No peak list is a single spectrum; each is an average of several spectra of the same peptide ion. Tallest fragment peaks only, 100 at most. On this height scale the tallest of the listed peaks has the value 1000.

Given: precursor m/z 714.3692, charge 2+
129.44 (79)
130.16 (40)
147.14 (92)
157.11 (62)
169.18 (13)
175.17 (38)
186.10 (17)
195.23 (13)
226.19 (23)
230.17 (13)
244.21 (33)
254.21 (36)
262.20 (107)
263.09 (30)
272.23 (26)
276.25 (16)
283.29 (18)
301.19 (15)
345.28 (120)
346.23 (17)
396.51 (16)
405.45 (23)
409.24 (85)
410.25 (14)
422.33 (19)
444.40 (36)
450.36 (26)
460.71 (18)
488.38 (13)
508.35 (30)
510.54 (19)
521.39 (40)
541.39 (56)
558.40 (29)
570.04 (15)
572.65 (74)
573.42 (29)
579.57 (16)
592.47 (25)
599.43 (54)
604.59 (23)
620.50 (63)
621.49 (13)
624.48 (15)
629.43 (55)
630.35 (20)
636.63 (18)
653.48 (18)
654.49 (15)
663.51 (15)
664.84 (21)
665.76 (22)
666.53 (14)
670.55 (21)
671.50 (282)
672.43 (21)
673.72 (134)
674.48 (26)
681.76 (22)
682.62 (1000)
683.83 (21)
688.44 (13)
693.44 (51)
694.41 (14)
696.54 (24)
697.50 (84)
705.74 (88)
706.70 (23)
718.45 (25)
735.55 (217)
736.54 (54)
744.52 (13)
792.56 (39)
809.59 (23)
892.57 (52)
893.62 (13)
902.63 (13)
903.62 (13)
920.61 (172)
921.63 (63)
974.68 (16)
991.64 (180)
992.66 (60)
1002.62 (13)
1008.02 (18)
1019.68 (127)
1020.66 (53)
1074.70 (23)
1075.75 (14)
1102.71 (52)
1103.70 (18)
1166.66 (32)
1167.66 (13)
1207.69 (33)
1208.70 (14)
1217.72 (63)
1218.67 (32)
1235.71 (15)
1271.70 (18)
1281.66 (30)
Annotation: 147.14 is y(1), 262.20 is y(2), 409.24 is y(3), 508.35 is y(4), 693.44 is y(6), 254.21 is b(2), 450.36 is b(4), 521.39 is b(5), 620.50 is b(6), 735.55 is b(7), 792.56 is b(8), 920.61 is b(9), 1019.68 is b(10), 1166.66 is b(11), 1281.66 is b(12), 130.16 is y(1)-NH3, 244.21 is y(2)-H2O, 718.45 is b(7)-NH3, 226.19 is a(2), 592.47 is a(6), 892.57 is a(9), 991.64 is a(10), 705.74 is precursor-H2O 2+, 410.25 is y(3) 13C, 621.49 is b(6) 13C, 694.41 is y(6) 13C, 736.54 is b(7) 13C, 921.63 is b(9) 13C, 1020.66 is b(10) 13C, 1167.66 is b(11) 13C
Ranked matches:
1) RPPVAVDGQVM[+15.9949]DK [99%]
PTMs: oxidation on M11

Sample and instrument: Sample: Zea mays. Fragmentation mode: HCD. Expect fragment mass errors of up to 0.5 m/z.